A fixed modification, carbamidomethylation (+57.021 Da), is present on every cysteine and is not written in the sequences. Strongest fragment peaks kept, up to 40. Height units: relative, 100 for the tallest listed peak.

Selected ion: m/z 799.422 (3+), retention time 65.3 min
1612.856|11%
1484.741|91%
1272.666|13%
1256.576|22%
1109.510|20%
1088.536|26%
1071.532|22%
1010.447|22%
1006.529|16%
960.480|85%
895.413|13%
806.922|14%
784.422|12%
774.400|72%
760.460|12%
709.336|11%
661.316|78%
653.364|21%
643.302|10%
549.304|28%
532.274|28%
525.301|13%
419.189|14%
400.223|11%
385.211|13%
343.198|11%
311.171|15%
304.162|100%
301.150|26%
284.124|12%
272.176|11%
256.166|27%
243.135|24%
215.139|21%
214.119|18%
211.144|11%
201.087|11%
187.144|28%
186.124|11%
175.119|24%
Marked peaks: 304.162 y2; 1484.741 y12; 960.480 y7; 661.316 y5; 774.400 y6; 532.274 y4; 256.166 b3; 301.150 internal SVN; 1088.536 y8; 243.135 internal LE; 175.119 y1; 214.119 internal VN; 1006.529 y17++; 419.189 y3; 806.922 y13++; 1272.666 y10; 385.211 b4; 784.422 b8; 284.124 internal PDA; 186.124 internal VN-CO; 400.223 internal SVNV; 643.302 y5-H2O
Putative IDs:
* AALESVNVKPDALQWIEIDER (confidence 99%)
Modified residues: none
Monoisotopic mass: 2395.2383 Da
Share of listed intensity explained: 71%
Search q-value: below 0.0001
Neutral mass: 2395.244 Da
Stretches of unproven order: A1-L3, S5-V8, P10-D11, A12-L13
Likely also present: TIQFVDWCPTGFK/2 at m/z 799.89, with 215.139 b2; 343.198 b3; 549.304 y5; 709.336 y6; 895.413 y7; 1010.447 y8; 1109.510 y9; 1256.576 y10

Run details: Enzymatic digestion was performed using trypsin. Acquired with HCD fragmentation.